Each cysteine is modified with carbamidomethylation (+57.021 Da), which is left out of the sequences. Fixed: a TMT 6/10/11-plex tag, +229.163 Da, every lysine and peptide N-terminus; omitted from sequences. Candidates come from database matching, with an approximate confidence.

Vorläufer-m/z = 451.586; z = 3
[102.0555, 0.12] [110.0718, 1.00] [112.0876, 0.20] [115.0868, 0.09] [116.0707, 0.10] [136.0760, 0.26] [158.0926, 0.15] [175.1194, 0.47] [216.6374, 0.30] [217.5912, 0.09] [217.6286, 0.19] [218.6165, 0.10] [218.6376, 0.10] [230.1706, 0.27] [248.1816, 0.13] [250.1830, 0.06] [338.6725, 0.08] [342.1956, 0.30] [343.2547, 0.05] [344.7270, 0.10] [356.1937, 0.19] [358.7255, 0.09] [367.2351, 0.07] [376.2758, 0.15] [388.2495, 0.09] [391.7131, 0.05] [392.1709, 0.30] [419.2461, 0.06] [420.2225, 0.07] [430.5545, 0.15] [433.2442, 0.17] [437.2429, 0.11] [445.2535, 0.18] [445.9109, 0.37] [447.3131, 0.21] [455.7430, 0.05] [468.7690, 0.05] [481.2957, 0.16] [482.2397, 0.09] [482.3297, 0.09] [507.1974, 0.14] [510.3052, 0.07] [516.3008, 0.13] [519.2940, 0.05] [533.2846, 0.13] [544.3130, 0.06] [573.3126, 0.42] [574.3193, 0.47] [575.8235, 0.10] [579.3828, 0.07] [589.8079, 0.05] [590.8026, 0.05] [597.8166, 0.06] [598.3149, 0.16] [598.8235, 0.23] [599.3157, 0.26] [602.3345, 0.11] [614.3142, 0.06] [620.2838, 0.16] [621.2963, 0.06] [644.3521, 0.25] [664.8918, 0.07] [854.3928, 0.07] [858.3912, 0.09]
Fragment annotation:
- 110.07: immonium H
- 112.09: immonium R-NH3
- 158.09: y1-NH3
- 175.12: y1
- 230.17: cleaved tag
- 250.18: b2²⁺
- 343.25: b1
- 358.73: b4-NH3²⁺
- 367.24: b4²⁺
- 392.17: y3
- 445.91: prec-NH3³⁺
- 481.30: b6²⁺
- 482.33: b2-NH3
- 507.20: y4
- 579.38: b3-NH3
- 620.28: y5
- 854.39: y7
Matches:
- LRPHLDGCR: 0.99
Monoisotopic mass: 1351.7346 Da; Intensity explained: 37%; Bond coverage: 6 of 8; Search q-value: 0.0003; Residues the ladder does not order: P3-H4, G7-C8
Looks chimeric with: TWGHAGAAAAGR [z=3] - y5 445.25, y7 573.31, b3 574.32, y8 644.35

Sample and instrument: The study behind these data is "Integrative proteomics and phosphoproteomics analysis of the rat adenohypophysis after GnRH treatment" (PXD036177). Species sampled: Rattus norvegicus. Experimental condition: material: adenohypophysis; multiplexed conditions: negative control and GnRH (gonadorelin) treated. Digestion protease: trypsin. The spectra come from Q Exactive HF, and fragmentation was by HCD.